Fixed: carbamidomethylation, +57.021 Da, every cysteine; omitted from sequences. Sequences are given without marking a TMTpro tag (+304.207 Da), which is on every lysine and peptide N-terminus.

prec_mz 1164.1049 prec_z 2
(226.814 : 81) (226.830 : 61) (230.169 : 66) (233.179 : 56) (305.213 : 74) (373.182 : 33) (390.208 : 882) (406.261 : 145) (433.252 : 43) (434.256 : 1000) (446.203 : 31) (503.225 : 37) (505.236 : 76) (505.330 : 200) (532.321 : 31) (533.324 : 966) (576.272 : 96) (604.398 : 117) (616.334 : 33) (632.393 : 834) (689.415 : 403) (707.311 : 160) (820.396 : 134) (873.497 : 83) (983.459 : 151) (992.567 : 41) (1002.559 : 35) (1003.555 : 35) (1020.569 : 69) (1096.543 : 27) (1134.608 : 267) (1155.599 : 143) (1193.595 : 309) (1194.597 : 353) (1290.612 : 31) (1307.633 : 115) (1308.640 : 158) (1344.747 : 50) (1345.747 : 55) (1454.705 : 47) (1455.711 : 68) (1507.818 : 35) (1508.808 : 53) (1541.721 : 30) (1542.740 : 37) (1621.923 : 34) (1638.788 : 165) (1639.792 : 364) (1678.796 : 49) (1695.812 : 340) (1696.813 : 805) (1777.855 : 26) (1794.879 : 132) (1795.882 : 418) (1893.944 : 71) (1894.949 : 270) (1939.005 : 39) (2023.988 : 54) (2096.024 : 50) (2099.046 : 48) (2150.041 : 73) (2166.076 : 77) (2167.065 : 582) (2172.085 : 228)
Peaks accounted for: 390.21: y4+ | 505.24: y5+ | 576.27: y6+ | 707.31: y7+ | 820.40: y8+ | 983.46: y9+ | 1096.54: y10+ | 1193.60: y11+ | 1307.63: y12+ | 1454.71: y13+ | 1638.79: y15+ | 1695.81: y16+ | 1794.88: y17+ | 1893.94: y18+ | 434.26: b1+ | 533.32: b2+ | 632.39: b3+ | 689.42: b4+ | 873.50: b6+ | 1020.57: b7+ | 1134.61: b8+ | 1344.75: b10+ | 1507.82: b11+ | 373.18: y4-NH3+ | 1290.61: y12-NH3+ | 1678.80: y16-NH3+ | 1777.86: y17-NH3+ | 1002.56: b7-H2O+ | 406.26: a1+ | 505.33: a2+ | 604.40: a3+ | 992.57: a7+ | 1155.60: parent-NH3++ | 446.20: int(PSFN) | 305.21: whole tag | 1003.56: b7-H2O+ 13C | 1194.60: y11+ 13C | 1308.64: y12+ 13C | 1345.75: b10+ 13C | 1455.71: y13+ 13C
Ranking:
* EVVGPSFNPIYIMADSGAR (prob. 99%)
Modifications: only the fixed ones
Molecular formula: C98[13C]7H164N24[15N]2O31S
Monoisotopic mass: 2326.1952 Da
Precursor mass error: +0.0 ppm
Intensity explained: 69%
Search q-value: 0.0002
Protein match: DNA-directed RNA polymerase subunit beta' (rpoC, Q6MJ10)
Protein positions: 699-717
Taxon: Bdellovibrio bacteriovorus

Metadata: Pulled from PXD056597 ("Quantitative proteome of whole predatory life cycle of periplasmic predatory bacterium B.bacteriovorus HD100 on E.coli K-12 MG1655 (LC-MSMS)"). Sample from Bdellovibrio bacteriovorus HD100. Conditions of this sample: strain: HD100 and K-12 MG1655; material: cell pellet; genotype: wild type; medium: Ca/HEPES buffer. The proteins underwent trypsin digestion. Instrument: Orbitrap Fusion Lumos.